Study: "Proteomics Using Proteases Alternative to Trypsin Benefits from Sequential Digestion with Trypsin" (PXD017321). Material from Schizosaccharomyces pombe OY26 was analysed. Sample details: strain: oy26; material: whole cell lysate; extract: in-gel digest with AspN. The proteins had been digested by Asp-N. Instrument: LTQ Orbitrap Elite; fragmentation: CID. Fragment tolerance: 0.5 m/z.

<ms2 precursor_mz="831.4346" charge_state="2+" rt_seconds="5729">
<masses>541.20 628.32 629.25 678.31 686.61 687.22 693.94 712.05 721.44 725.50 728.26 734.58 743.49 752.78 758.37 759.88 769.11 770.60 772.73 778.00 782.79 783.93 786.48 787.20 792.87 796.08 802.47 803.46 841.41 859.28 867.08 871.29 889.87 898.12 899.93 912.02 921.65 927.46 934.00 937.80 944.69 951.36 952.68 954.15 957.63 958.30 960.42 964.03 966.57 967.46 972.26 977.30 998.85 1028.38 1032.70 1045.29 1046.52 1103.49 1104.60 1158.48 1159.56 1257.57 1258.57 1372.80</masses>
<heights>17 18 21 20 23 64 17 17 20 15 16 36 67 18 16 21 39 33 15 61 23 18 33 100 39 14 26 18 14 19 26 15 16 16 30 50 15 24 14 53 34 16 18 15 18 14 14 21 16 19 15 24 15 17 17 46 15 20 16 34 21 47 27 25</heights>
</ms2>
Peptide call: DALTSAN[+0.9840]GKSVIVDLSA
P(correct): 0.85
Mods: deamidation on N7 | Calculated monoisotopic mass: 1660.8519 Da | Bond coverage: 7 of 16 | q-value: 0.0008 | Protein match: Protein arg11, mitochondrial (arg11, P31318) | Position in protein: 655-671 | Stretches of unproven order: D1-A6, N7-K9, S10-V11, S16-A17
Marked peaks:
  541.20 b6-H2O
  743.49 b15++
  841.41 b9-H2O
  859.28 b9
  1028.38 b11-NH3
  1045.29 b11
  1103.49 y11
  1104.60 y11 isotope
  1158.48 b12
  1159.56 b12 isotope
  1257.57 b13
  1258.57 b13 isotope
  1372.80 b14